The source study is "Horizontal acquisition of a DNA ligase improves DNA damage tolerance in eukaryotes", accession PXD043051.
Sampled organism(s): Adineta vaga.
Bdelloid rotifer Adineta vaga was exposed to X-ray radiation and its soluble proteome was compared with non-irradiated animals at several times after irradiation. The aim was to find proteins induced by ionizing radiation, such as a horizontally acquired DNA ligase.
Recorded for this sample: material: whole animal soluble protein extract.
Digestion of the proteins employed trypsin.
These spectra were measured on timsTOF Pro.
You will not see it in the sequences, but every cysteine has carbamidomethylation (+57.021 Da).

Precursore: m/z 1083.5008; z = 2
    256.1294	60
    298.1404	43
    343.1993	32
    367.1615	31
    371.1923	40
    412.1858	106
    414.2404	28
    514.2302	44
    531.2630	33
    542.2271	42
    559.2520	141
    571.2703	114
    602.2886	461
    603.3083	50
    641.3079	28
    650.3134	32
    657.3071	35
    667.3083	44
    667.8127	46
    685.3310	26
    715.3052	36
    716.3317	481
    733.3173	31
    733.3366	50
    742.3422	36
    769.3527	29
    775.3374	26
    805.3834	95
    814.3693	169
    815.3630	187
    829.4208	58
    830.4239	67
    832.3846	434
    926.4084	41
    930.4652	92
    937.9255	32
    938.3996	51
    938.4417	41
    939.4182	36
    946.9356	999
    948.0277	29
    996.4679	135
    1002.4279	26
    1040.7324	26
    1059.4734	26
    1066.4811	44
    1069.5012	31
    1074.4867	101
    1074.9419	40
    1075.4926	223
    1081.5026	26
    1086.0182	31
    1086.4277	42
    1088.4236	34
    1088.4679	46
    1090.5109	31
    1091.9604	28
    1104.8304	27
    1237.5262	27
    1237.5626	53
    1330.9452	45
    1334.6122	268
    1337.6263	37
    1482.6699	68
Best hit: SSVPAENFPFCTINPNESR
How sure: 0.99
Modified residues: only the fixed ones
Elemental formula: C93H140N26O32S
Calculated monoisotopic mass: 2164.9848 Da
Error: +1.1 ppm
Bonds covered: 10 of 18
What each peak is:
* 946.9356 = y16(2+)
* 716.3317 = y6
* 602.2886 = y5
* 832.3846 = b8
* 1334.6122 = y11
* 815.3630 = b8-17
* 814.3693 = b8-18
* 559.2520 = int PAENF
* 996.4679 = y17(2+)
* 571.2703 = b6
* 412.1858 = int PAEN
* 1074.4867 = prec-18(2+)
* 930.4652 = y8
* 256.1294 = b3-18
* 829.4208 = y7
* 1237.5626 = y10
* 733.3366 = int PFCTIN
* 667.8127 = y11(2+)
* 667.3083 = b7-18
* 298.1404 = int PAE
* 371.1923 = b4
* 343.1993 = a4
* 937.9255 = y16-18(2+)
* 1059.4734 = b10-17